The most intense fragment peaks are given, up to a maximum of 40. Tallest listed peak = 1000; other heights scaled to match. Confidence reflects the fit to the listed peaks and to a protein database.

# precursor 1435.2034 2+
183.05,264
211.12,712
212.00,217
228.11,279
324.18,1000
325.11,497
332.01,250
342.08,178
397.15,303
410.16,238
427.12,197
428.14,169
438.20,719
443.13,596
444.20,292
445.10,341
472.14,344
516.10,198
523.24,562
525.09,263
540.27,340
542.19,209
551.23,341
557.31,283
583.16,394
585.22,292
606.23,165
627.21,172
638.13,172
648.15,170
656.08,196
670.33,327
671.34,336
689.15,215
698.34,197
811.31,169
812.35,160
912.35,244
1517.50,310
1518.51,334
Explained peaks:
- 397.15: y3 +SYK
- 583.16: y5 +GE
- 811.31: y7 +LD
- 912.35: y8 +T
- 1517.50: y13
- 228.11: b3 +GGI
- 438.20: b5 +PL
- 551.23: b6 +L
- 698.34: b7 +F
- 410.16: a5
- 670.33: a7
- 1518.51: y13 isotope
Match: GGIPLLFPIC[+57.0215]GNLPEDTYTLDGESYK
ID confidence: high
Also possible: nothing close
Modified residues: carbamidomethylation on C10 | Error: +1.1 ppm | Bonds covered: 9 of 25 | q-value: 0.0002 | Protein: Aldose 1-epimerase (Tery_3963, Q10XN6) | Protein's organism: Trichodesmium erythraeum | Measured neutral mass: 2868.392 Da

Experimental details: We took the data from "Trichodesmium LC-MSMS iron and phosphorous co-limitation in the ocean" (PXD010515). This sample is of Trichodesmium erythraeum IMS101 origin. Proteins were cut into peptides with trypsin. The mass spectrometer was Orbitrap Fusion. Fragment tolerance: 0.5 m/z.